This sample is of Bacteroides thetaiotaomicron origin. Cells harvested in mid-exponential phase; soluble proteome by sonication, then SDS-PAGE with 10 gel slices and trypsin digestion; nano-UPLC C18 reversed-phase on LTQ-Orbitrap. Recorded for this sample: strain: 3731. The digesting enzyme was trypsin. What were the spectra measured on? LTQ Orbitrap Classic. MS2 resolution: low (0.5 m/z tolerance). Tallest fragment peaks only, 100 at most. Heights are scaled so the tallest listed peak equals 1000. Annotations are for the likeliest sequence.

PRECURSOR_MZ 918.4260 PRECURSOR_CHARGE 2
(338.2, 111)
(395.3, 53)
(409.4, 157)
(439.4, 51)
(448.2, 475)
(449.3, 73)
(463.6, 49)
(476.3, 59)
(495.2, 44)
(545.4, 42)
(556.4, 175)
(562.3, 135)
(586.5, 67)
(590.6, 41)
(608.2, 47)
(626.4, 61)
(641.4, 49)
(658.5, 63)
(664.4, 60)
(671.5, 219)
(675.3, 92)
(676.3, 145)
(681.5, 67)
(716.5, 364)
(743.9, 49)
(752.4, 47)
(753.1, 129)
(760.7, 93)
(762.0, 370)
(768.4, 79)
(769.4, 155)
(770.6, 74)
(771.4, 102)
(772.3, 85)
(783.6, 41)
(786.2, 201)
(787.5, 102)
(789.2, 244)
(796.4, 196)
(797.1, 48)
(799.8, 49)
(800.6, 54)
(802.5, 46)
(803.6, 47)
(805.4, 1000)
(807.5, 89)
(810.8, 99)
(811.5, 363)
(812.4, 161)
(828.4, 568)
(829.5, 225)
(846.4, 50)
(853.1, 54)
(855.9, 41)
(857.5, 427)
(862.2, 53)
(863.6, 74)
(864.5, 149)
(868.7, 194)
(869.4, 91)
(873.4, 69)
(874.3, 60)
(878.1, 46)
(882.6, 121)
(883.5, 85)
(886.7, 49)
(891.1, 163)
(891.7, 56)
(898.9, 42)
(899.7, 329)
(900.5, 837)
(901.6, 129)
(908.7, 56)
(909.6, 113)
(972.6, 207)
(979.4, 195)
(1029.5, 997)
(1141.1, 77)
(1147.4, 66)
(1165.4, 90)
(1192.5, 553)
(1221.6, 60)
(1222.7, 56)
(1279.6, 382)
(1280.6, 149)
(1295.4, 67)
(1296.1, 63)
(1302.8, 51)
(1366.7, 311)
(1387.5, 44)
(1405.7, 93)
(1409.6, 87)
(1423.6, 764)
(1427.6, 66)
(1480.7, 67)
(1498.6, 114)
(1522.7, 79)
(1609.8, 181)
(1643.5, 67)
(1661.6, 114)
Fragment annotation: y2 +YR 338.2 | y3 +A 409.4 | y4 +F 556.4 | y5 +D 671.5 | y7 +GE 857.5 | y8 +D 972.6 | y9 +G 1029.5 | y10 +Y 1192.5 | y11 +S 1279.6 | y12 +S 1366.7 | y13 +G 1423.6 | y14 +V 1522.7 | y14 2+ 762.0 | y15 +S 1609.8 | y15 2+ 805.4 | b8 807.5 | b9 +G 864.5 | b14 1427.6 | y13-H2O 1405.7 | y14-H2O 2+ 753.1 | y15-H2O 2+ 796.4 | b4-H2O 395.3 | b7-H2O 626.4 | b14-H2O 1409.6 | b15-H2O 1480.7 | precursor-H2O 2+ 909.6
Top candidate: IISVGSSYGDGEDFAYR
P(correct): 0.99
Mods: none | Theoretical neutral mass: 1834.8374 Da | Bonds covered: 13 of 16 | Order not shown by the fragments: G11-E12, Y16-R17